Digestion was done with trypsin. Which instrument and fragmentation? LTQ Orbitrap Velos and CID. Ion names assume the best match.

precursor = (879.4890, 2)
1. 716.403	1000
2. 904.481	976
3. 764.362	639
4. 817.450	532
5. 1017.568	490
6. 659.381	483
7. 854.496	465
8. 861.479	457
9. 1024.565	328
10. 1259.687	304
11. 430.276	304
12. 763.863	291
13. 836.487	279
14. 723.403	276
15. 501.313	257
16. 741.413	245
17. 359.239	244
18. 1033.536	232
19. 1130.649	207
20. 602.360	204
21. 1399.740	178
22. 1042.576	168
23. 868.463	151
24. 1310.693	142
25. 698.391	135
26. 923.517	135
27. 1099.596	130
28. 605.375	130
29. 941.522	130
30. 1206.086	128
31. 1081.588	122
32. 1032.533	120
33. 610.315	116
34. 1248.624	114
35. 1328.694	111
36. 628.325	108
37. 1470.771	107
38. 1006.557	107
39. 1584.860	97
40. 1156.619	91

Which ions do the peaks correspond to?
y3 +ALR = 359.239 | y4 +A = 430.276 | y5 +A = 501.313 | y6 +T = 602.360 | y7 +G = 659.381 | y8 +G = 716.403 | y9 +T = 817.450 | y10 +S = 904.481 | y11 +L = 1017.568 | y12 +I = 1130.649 | y13 +E = 1259.687 | b7 = 628.325 | b8 +I = 741.413 | b9 +L = 854.496 | b10 +S = 941.522 | b11 +T = 1042.576 | b12 +G = 1099.596 | b13 +G = 1156.619 | b15 +TA = 1328.694 | b16 +A = 1399.740 | b17 +A = 1470.771 | y8-H2O = 698.391 | b7-H2O = 610.315 | b8-H2O = 723.403 | b9-H2O = 836.487 | b10-H2O = 923.517 | b11-H2O = 1024.565 | b12-H2O = 1081.588 | b15-H2O = 1310.693

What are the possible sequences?
LSAAGVEILSTGGTAAALR
Confidence in the match: near certain